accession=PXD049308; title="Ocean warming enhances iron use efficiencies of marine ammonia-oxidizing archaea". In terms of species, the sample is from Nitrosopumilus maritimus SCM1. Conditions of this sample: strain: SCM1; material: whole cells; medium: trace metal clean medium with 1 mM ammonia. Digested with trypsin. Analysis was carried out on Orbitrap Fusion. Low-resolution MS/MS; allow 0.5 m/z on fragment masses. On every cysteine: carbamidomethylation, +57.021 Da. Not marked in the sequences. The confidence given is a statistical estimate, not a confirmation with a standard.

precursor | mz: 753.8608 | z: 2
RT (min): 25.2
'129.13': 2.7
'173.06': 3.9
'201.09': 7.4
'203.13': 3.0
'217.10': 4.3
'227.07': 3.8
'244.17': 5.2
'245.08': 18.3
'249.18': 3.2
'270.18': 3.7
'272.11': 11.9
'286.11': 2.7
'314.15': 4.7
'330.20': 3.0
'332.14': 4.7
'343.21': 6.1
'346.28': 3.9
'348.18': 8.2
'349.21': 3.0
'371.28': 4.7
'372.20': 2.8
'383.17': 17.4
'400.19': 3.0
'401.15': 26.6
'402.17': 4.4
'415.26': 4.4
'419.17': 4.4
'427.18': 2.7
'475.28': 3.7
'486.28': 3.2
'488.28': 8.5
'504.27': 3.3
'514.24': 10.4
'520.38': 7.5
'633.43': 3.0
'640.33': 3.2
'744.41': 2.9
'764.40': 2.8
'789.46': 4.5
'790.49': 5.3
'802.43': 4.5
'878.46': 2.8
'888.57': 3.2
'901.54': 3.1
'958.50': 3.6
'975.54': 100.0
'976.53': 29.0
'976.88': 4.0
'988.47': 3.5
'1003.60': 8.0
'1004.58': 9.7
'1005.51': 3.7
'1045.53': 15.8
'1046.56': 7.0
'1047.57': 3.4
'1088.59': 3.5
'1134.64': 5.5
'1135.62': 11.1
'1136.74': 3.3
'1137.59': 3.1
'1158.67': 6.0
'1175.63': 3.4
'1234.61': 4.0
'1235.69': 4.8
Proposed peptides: {"DESSIPNMISQSAK": "almost certain, 99%"}
Error: +2.6 ppm
Share of listed intensity explained: 60%
Bond coverage: 8 of 13
Protein: Nucleic acid binding OB-fold tRNA/helicase-type (Nmar_0089, A9A128)
Residues: 237-250
Residues the ladder does not order: D1-E2, S10-K14
Ion assignments:
'129.13': 2.7 = y1-H2O
'173.06': 3.9 = unassigned
'201.09': 7.4 = y2-NH3
'203.13': 3.0 = unassigned
'217.10': 4.3 = a2
'227.07': 3.8 = b2-H2O
'244.17': 5.2 = unassigned
'245.08': 18.3 = b2
'249.18': 3.2 = unassigned
'270.18': 3.7 = unassigned
'272.11': 11.9 = unassigned
'286.11': 2.7 = unassigned
'314.15': 4.7 = b3-H2O
'330.20': 3.0 = unassigned
'332.14': 4.7 = b3
'343.21': 6.1 = unassigned
'346.28': 3.9 = unassigned
'348.18': 8.2 = unassigned
'349.21': 3.0 = unassigned
'371.28': 4.7 = unassigned
'372.20': 2.8 = unassigned
'383.17': 17.4 = y7^2
'400.19': 3.0 = unassigned
'401.15': 26.6 = b4-H2O
'402.17': 4.4 = b4-H2O M+1
'415.26': 4.4 = y4-H2O
'419.17': 4.4 = b4
'427.18': 2.7 = unassigned
'475.28': 3.7 = unassigned
'486.28': 3.2 = unassigned
'488.28': 8.5 = y9^2
'504.27': 3.3 = a5
'514.24': 10.4 = b5-H2O
'520.38': 7.5 = y5
'633.43': 3.0 = y6
'640.33': 3.2 = unassigned
'744.41': 2.9 = unassigned
'764.40': 2.8 = y7
'789.46': 4.5 = unassigned
'790.49': 5.3 = unassigned
'802.43': 4.5 = unassigned
'878.46': 2.8 = y8
'888.57': 3.2 = unassigned
'901.54': 3.1 = unassigned
'958.50': 3.6 = y9-NH3
'975.54': 100.0 = y9
'976.53': 29.0 = y9 M+1
'976.88': 4.0 = unassigned
'988.47': 3.5 = unassigned
'1003.60': 8.0 = unassigned
'1004.58': 9.7 = unassigned
'1005.51': 3.7 = unassigned
'1045.53': 15.8 = unassigned
'1046.56': 7.0 = unassigned
'1047.57': 3.4 = unassigned
'1088.59': 3.5 = y10
'1134.64': 5.5 = unassigned
'1135.62': 11.1 = unassigned
'1136.74': 3.3 = unassigned
'1137.59': 3.1 = unassigned
'1158.67': 6.0 = y11-NH3
'1175.63': 3.4 = y11
'1234.61': 4.0 = unassigned
'1235.69': 4.8 = unassigned